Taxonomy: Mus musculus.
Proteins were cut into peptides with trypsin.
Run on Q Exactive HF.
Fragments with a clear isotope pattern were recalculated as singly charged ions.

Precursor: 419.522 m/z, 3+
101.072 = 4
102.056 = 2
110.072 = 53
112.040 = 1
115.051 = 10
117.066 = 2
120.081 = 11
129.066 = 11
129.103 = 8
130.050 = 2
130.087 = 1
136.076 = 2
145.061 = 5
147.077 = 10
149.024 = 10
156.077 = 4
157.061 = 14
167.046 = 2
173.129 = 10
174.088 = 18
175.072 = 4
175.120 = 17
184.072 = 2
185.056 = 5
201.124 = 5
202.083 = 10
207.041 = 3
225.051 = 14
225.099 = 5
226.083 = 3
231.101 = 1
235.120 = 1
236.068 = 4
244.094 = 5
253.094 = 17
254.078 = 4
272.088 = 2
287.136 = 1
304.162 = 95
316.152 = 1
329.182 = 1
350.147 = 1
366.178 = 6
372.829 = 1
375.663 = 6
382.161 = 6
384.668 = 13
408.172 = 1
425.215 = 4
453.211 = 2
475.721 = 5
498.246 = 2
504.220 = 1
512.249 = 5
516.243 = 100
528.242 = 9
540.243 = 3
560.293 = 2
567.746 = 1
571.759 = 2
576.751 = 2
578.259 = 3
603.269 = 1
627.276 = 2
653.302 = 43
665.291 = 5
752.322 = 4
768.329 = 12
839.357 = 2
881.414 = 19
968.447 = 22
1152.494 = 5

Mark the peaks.
102.056 -> immonium E | 110.072 -> immonium H | 147.077 -> int. SS-CO | 157.061 -> int. SS-H2O | 173.129 -> int. SL-CO | 174.088 -> a_2 | 175.072 -> int. SS | 175.120 -> y_1 | 184.072 -> b_2-H2O | 185.056 -> b_2-NH3 | 201.124 -> int. SL | 202.083 -> b_2 | 225.099 -> int. DH-CO | 235.120 -> int. HP | 253.094 -> int. DH | 272.088 -> b_3-NH3 | 287.136 -> y_2-NH3 | 304.162 -> y_2 | 316.152 -> int. SLD | 350.147 -> int. DHP | 366.178 -> int. LDH | 375.663 -> y_6-H2O²⁺ | 384.668 -> y_6²⁺ | 453.211 -> int. SLDH | 475.721 -> y_8-H2O²⁺ | 516.243 -> y_4 | 528.242 -> y_9²⁺ | 571.759 -> y_10²⁺ | 653.302 -> y_5 | 768.329 -> y_6 | 881.414 -> y_7 | 968.447 -> y_8

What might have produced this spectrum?
  NSSSLDHPDER (prob. 99%)

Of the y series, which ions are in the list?
y1, y2, y4, y5, y6, y7, y8, y9 and y10.

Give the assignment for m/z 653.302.
At m/z 653.302: y_5, corresponding to the last 5 residues (HPDER), charge 1+.

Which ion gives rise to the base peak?
You are looking at y_4 at m/z 516.243, which corresponds to the last 4 residues (PDER), charge 1+.